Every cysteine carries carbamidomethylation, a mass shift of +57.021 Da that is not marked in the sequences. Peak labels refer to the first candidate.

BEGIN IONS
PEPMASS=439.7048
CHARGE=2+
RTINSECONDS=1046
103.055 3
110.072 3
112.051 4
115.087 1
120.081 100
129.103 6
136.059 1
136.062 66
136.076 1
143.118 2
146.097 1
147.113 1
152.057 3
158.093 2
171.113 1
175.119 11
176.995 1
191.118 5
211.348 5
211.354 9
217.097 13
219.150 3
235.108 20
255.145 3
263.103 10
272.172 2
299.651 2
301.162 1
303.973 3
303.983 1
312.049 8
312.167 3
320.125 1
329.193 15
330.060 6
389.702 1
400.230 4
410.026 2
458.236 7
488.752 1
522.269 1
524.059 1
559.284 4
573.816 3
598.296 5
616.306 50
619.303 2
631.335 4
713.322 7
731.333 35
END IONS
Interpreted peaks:
y1 +R 175.119
y2 +P 272.172
y3 +G 329.193
y4 +E 458.236
y5 +T 559.284
y6 +G 616.306
y7 +D 731.333
b2 +FD 263.103
b3 +G 320.125
y1-NH3 158.093
y2-NH3 255.145
y3-NH3 312.167
y6-H2O 598.296
y6-H2O 2+ 299.651
y7-H2O 713.322
a2 235.108
immonium F 120.081
Ranked matches:
#1 FDGTEGPR [very high]
Mods: none | Calculated monoisotopic mass: 877.3930 Da | Precursor mass error: +2.3 ppm | Share of listed intensity explained: 62% | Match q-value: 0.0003 | Protein match: La-related protein 1 (Larp1, Q6ZQ58) | Residues whose order the peaks leave open: none

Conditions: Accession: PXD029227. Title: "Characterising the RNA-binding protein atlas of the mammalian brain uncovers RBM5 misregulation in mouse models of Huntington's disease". Organism of origin: Mus musculus. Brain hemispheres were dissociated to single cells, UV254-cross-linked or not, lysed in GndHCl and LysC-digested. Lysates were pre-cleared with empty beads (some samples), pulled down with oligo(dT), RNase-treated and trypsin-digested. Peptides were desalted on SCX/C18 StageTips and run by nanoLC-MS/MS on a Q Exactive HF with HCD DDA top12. The sample: material: brain hemisphere dissociated cells; genotype: wild type (R6/2 littermate); treatment: UV cross-linked (254 nm); extract: oligo(dT) pull-down of RNA-bound peptides; method: Q Exactive HF, C18 nanoLC, DDA. The peptides result from digestion with trypsin. MS/MS fragmentation: HCD.